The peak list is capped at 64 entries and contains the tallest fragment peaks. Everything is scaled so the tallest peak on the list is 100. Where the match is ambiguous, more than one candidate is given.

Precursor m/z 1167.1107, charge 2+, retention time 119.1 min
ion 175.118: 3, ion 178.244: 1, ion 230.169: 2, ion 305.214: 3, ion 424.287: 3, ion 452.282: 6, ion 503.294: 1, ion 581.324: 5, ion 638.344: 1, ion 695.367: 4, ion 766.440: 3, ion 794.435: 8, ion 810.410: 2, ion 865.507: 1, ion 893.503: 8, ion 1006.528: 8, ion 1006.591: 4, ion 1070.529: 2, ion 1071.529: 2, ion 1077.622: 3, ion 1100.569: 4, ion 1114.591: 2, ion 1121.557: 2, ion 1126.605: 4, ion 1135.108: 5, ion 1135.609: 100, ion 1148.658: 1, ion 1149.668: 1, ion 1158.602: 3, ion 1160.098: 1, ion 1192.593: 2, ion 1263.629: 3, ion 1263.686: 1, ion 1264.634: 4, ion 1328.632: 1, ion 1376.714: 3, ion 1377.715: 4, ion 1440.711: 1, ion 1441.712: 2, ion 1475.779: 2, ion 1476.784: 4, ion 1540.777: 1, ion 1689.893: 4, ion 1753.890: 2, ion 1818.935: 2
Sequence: (tmtpro)-FEGGVVIAADM(ox)LGSYGSLAR
Chance of being right: 99%
Runners-up: nothing close
Formula: C97[13C]7H166N24[15N]2O32S
Calculated monoisotopic mass: 2332.2058 Da
Precursor error: +0.5 ppm
Intensity explained: 44%
Bonds covered: 13 of 19
From protein: Proteasome subunit beta type-4 (PSMB4, P28070)
Protein positions: 61-80
Organism: Homo sapiens
Assignments:
175.118 y1
503.294 y5
810.410 y8
1070.529 y10
1440.711 y14
452.282 b1
581.324 b2
638.344 b3
695.367 b4
794.435 b5
893.503 b6
1006.591 b7
1077.622 b8
1148.658 b9
1263.686 b10
1006.528 y10-CH4SO
1121.557 y11-CH4SO
1192.593 y12-CH4SO
1263.629 y13-CH4SO
1376.714 y14-CH4SO
1475.779 y15-CH4SO
424.287 a1
766.440 a5
865.507 a6
1135.108 precursor-CH4SO 2+
1158.602 precursor-NH3 2+
305.214 tag ion
1071.529 y10 13C
1149.668 b9 13C
1264.634 y13-CH4SO 13C
1377.715 y14-CH4SO 13C
1441.712 y14 13C

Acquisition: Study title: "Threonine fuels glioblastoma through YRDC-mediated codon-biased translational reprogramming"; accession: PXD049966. Sample from Homo sapiens. Experimental condition: strain: GSC456; material: glioblastoma stem cells; health: glioblastoma; fraction: 04. Protein digestion was performed with trypsin. Spectra from Orbitrap Fusion Lumos, fragmentation method HCD.